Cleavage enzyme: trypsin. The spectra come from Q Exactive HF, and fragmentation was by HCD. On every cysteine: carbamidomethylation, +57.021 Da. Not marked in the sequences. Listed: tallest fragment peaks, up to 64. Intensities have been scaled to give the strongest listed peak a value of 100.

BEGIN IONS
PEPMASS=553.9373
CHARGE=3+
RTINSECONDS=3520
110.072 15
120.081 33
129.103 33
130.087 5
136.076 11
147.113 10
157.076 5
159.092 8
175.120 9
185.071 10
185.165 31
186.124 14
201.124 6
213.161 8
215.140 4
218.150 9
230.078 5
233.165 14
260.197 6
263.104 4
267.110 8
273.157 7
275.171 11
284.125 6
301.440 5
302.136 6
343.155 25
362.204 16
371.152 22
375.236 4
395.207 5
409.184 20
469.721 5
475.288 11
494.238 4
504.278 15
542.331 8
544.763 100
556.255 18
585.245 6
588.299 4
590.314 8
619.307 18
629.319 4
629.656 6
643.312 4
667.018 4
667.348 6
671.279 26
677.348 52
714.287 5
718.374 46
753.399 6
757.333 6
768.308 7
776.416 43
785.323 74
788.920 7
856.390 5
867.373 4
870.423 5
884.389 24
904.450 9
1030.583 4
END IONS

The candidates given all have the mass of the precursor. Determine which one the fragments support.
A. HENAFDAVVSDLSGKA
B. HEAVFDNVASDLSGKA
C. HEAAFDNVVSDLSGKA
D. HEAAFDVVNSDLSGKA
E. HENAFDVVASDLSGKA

C - HEAAFDNVVSDLSGKA. Number of matched b and y ions: 11 for A, 7 for B, 13 for C, 10 for D and 8 for E.

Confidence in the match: 99%
Fragment ions: [(785.323, "b7"), (677.348, "y7"), (776.416, "y8"), (120.081, "immonium F"), (671.279, "b6"), (884.389, "b8"), (409.184, "b4"), (556.255, "b5"), (362.204, "y4"), (110.072, "immonium H"), (186.124, "int GK"), (475.288, "y5"), (275.171, "y3"), (218.150, "y2"), (590.314, "y6"), (267.110, "b2"), (273.157, "int SGK"), (201.124, "y2-17"), (302.136, "int VSD"), (757.333, "a7"), (284.125, "int VSD-18"), (230.078, "int DN"), (263.104, "int FD")]